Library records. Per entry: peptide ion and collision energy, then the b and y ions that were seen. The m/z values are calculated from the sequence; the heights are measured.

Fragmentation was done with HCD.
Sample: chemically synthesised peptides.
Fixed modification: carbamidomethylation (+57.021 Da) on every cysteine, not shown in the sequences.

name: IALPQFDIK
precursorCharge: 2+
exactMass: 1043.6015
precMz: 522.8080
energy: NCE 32
MZ: [147.113, 185.128, 260.197, 298.213, 374.205, 375.224, 430.747, 522.292, 650.351, 747.404, 785.419, 860.488, 931.525]
height: [6, 74, 19, 7, 26, 3, 9, 13, 6, 100, 1, 22, 16]
ion: ["y1", "b2", "y2", "b3", "y6 2+", "y3", "y7 2+", "y4", "y5", "y6", "b7", "y7", "y8"]

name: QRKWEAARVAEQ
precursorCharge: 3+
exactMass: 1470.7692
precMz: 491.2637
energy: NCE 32
MZ: [147.076, 276.119, 285.167, 300.174, 364.696, 400.214, 413.262, 513.783, 563.317, 598.836, 599.341, 602.326, 663.357, 672.363, 673.363, 728.384, 744.400, 873.442]
height: [38, 1, 4, 5, 5, 2, 9, 12, 7, 26, 22, 4, 100, 10, 15, 8, 24, 8]
ion: ["y1", "y2", "b2", "b4 2+", "b5 2+", "b6 2+", "b3", "b8 2+", "b9 2+", "b10 2+", "b4", "y5", "b11 2+", "y11 2+", "y6", "b5", "y7", "y8"]

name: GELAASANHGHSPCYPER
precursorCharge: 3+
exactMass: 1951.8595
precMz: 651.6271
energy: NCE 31
MZ: [175.119, 187.071, 300.155, 371.193, 401.214, 411.184, 442.230, 454.700, 523.244, 564.278, 566.760, 620.270, 677.291, 712.810, 724.308, 756.326, 791.844, 821.361, 827.363, 883.905, 908.393, 1045.452, 1102.474]
height: [10, 48, 49, 15, 14, 12, 2, 3, 4, 5, 2, 15, 12, 16, 3, 65, 95, 39, 100, 30, 19, 12, 16]
ion: ["y1", "b2", "b3", "b4", "y3", "y6 2+", "b5", "y7 2+", "b11 2+", "y4", "b12 2+", "y10 2+", "y11 2+", "y12 2+", "y5", "y13 2+", "y14 2+", "y6", "y15 2+", "y16 2+", "y7", "y8", "y9"]

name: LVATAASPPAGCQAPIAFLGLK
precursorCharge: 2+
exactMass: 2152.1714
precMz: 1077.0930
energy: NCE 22
MZ: [317.218, 430.302, 456.282, 527.319, 577.371, 614.351, 648.408, 711.404, 770.421, 813.937, 849.456, 858.545, 879.493, 884.974, 929.582, 935.498, 936.515, 971.017, 1057.641, 1217.671, 1274.693, 1295.641, 1442.782, 1505.778, 1539.835, 1576.815, 1626.867, 1697.904, 1723.884, 1836.968]
height: [6, 4, 5, 11, 4, 29, 3, 3, 100, 18, 5, 10, 4, 4, 2, 6, 2, 6, 2, 2, 7, 6, 9, 2, 88, 2, 21, 7, 2, 2]
ion: ["y3", "y4", "b5", "b6", "y5", "b7", "y6", "b8", "y15 2+", "y16 2+", "y17 2+", "y8", "b10", "y18 2+", "y9", "y19 2+", "b11", "y20 2+", "y10", "y11", "y12", "b14", "y14", "b16", "y15", "b17", "y16", "y17", "b18", "b19"]

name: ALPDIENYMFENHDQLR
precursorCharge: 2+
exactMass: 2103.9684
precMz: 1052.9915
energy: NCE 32
MZ: [175.119, 185.128, 288.203, 397.208, 416.262, 510.292, 531.289, 668.347, 782.390, 798.349, 854.891, 911.433, 916.441, 960.931, 1058.501, 1189.542, 1352.605, 1466.648, 1595.691, 1708.775]
height: [30, 13, 8, 10, 44, 11, 27, 31, 61, 20, 20, 40, 9, 100, 88, 88, 55, 60, 43, 11]
ion: ["y1", "b2", "y2", "b4", "y3", "b5", "y4", "y5", "y6", "y12 2+", "y13 2+", "y7", "b8", "y15 2+", "y8", "y9", "y10", "y11", "y12", "y13"]

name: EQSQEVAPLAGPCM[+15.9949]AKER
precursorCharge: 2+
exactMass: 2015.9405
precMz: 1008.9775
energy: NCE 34
MZ: [175.119, 258.108, 304.162, 345.140, 432.257, 473.199, 602.242, 623.308, 658.826, 701.310, 772.347, 907.412, 944.456, 964.434, 1035.471, 1148.555, 1245.608, 1316.645, 1415.713, 1544.756]
height: [12, 25, 8, 35, 4, 12, 14, 20, 8, 6, 4, 12, 14, 33, 22, 6, 100, 47, 16, 4]
ion: ["y1", "b2", "y2", "b3", "y3", "b4", "b5", "y11 2+", "y12 2+", "b6", "b7", "y7", "y17 2+", "y8", "y9", "y10", "y11", "y12", "y13", "y14"]

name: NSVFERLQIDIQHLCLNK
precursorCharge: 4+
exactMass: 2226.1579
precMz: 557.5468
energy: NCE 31
MZ: [147.113, 202.082, 261.156, 301.151, 374.240, 392.710, 448.219, 456.740, 513.282, 534.270, 550.975, 570.795, 593.989, 627.337, 643.012, 647.354, 676.035, 691.366, 705.046, 722.383, 784.413, 890.480, 912.472, 964.015, 1025.556, 1140.583]
height: [11, 23, 14, 11, 5, 16, 8, 2, 15, 12, 8, 7, 23, 9, 100, 18, 32, 1, 11, 1, 24, 1, 6, 5, 2, 2]
ion: ["y1", "b2", "y2", "b3", "y3", "y6 2+", "b4", "y7 2+", "y8 2+", "y4", "y13 3+", "y9 2+", "y14 3+", "y10 2+", "y15 3+", "y5", "y16 3+", "y11 2+", "y17 3+", "b12 2+", "y6", "y14 2+", "y7", "y15 2+", "y8", "y9"]